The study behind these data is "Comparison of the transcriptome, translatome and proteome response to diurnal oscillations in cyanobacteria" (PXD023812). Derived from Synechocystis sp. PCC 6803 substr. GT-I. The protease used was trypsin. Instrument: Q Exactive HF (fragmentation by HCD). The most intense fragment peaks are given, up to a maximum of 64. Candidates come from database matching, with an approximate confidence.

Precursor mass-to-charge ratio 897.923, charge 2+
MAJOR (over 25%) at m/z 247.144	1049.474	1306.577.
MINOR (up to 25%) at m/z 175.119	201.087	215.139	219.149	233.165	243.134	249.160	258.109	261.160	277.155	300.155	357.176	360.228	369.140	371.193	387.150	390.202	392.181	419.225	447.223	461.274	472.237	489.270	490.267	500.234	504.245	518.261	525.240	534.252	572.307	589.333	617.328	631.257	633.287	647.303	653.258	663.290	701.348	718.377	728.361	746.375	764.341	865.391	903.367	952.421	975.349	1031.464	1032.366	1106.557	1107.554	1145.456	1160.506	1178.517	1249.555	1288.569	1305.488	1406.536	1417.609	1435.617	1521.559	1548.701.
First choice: VFLEGAEPSTTEDGSQK
Posterior probability: 0.99
Calculated monoisotopic mass: 1793.8319 Da
Cleavages seen: 12 of 16
Protein: Slr1668 protein (slr1668, P74673)
Annotated peaks: {"419.225": "y4", "534.252": "y5 +D", "663.290": "y6 +E", "764.341": "y7 +T", "865.391": "y8 +T", "952.421": "y9 +S", "1049.474": "y10 +P", "525.240": "y10^2", "1178.517": "y11 +E", "1249.555": "y12 +A", "1306.577": "y13 +G", "1435.617": "y14 +E", "1548.701": "y15 +L", "247.144": "b2 +VF", "360.228": "b3 +L", "489.270": "b4 +E", "617.328": "b6 +GA", "746.375": "b7 +E", "1031.464": "y10-H2O", "1160.506": "y11-H2O", "1288.569": "y13-H2O", "1417.609": "y14-H2O", "728.361": "b7-H2O", "219.149": "a2", "461.274": "a4", "589.333": "a6", "718.377": "a7", "201.087": "int(AE)", "215.139": "int(LE-CO)", "233.165": "int(FL-CO)", "243.134": "int(LE)", "258.109": "int(EGA)", "261.160": "int(FL)", "300.155": "int(LEG)", "371.193": "int(LEGA)", "387.150": "int(EGAE)", "390.202": "int(FLE)", "447.223": "int(FLEG)", "631.257": "int(PSTTED)"}